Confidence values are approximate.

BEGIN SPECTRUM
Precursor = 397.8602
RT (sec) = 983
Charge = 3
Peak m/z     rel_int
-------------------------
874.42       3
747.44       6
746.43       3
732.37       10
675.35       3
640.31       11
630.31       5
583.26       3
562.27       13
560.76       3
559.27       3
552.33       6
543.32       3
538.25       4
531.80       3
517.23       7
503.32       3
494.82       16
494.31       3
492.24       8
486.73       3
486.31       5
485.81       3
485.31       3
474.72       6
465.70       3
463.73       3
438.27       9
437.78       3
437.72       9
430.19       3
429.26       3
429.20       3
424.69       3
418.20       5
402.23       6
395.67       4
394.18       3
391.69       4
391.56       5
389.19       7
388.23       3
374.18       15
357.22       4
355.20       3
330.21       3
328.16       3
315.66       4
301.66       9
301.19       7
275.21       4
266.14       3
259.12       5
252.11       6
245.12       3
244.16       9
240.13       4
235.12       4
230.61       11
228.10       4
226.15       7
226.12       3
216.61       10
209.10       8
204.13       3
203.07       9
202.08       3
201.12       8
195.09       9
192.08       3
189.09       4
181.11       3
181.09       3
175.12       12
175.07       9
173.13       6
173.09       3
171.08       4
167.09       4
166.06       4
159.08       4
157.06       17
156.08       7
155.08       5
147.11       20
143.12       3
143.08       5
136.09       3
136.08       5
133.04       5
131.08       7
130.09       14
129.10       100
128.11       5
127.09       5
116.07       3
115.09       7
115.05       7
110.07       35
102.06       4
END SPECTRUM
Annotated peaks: 110.07 [imm(H)], 129.10 [y1-H2O], 130.09 [y1-NH3], 133.04 [imm(C(cam))], 147.11 [y1], 181.11 [a2], 209.10 [b2], 226.15 [y2-H2O], 230.61 [b4^2], 244.16 [y2], 259.12 [b5^2], 301.19 [y3], 315.66 [b6^2], 374.18 [y10^3], 395.67 [b7^2], 402.23 [y4], 463.73 [y8^2], 465.70 [b9-H2O^2], 474.72 [b9^2], 492.24 [y9^2], 517.23 [b5], 560.76 [y10^2], 562.27 [y5], 630.31 [b6], 675.35 [y6], 732.37 [y7]
Interpretation: AHGH[Carbamidomethyl]GIC[Carbamidomethyl]TGPK - low or AHGH[Carbamidomethyl]GLC[Carbamidomethyl]TGPK - low
The I/L forms fit the peaks equally well.

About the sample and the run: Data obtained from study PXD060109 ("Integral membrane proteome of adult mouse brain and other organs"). The sample was taken from Mus musculus. Conditions of this sample: genotype: wild type; material: skeletal muscle; extract: integral membrane fraction (carbonate-extracted); time: adult. The protease here was trypsin.